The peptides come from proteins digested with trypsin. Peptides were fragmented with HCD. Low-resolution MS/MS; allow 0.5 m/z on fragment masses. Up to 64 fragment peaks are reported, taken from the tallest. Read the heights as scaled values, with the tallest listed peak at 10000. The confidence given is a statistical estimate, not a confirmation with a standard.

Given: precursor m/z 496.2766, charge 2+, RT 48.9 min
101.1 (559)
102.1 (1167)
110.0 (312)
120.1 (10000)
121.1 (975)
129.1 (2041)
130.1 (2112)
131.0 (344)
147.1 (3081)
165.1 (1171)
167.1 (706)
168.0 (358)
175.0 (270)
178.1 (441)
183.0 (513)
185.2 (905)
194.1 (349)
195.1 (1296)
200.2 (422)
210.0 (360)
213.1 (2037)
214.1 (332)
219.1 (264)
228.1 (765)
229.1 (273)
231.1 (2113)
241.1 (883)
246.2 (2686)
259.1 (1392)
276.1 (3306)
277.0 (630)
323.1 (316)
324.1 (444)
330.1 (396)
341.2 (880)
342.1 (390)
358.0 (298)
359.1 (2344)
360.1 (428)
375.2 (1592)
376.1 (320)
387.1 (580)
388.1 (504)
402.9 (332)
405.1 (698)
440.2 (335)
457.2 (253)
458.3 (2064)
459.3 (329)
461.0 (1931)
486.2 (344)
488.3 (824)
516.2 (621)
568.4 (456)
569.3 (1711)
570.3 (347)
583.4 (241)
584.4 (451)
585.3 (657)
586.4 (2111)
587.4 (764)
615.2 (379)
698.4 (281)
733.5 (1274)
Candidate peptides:
1. EEFQVLVK 99%
Mods: none; Calculated mass: 990.5386 Da; Precursor error: +0.1 ppm; Matched intensity: 59%; Cleavages seen: 6 of 7; Neutral mass: 990.539 Da; Order not fixed by the main ion series: none
Labelled peaks: 102.1 (a1) | 120.1 (Imm-F) | 129.1 (y1-H2O) | 130.1 (y1-NH3) | 147.1 (y1) | 231.1 (a2) | 241.1 (b2-H2O) | 246.2 (y2) | 259.1 (b2) | 341.2 (y3-H2O) | 359.1 (y3) | 360.1 (y3 iso1) | 458.3 (y4) | 459.3 (y4 iso1) | 516.2 (b4-H2O) | 568.4 (y5-H2O) | 569.3 (y5-NH3) | 570.3 (y5-NH3 iso1) | 586.4 (y5) | 587.4 (y5 iso1) | 615.2 (b5-H2O) | 733.5 (y6)